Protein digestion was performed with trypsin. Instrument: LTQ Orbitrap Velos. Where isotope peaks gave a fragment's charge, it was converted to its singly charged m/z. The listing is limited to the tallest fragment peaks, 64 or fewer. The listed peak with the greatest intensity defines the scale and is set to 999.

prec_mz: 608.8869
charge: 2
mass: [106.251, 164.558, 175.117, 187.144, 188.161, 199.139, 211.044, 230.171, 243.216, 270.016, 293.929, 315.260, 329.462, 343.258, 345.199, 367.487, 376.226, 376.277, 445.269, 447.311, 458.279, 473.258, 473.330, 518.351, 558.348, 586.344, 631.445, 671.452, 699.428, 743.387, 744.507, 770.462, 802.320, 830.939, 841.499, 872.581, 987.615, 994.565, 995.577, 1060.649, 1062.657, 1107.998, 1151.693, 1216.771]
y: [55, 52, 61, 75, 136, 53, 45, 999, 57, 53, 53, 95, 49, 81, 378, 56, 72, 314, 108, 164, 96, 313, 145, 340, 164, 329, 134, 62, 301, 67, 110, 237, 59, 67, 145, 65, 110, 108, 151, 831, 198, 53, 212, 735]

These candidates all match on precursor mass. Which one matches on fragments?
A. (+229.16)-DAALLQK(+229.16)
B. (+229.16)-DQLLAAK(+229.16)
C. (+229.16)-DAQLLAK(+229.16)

B, that is, (+229.16)-DQLLAAK(+229.16).

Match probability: 99%
Fragment matches: 230.171 whole tag, 345.199 b1, 376.277 y1, 445.269 a2, 447.311 y2, 473.258 b2, 518.351 y3, 558.348 a3, 586.344 b3, 631.445 y4, 699.428 b4, 770.462 b5, 841.499 b6, 872.581 y6, 1216.771 precursor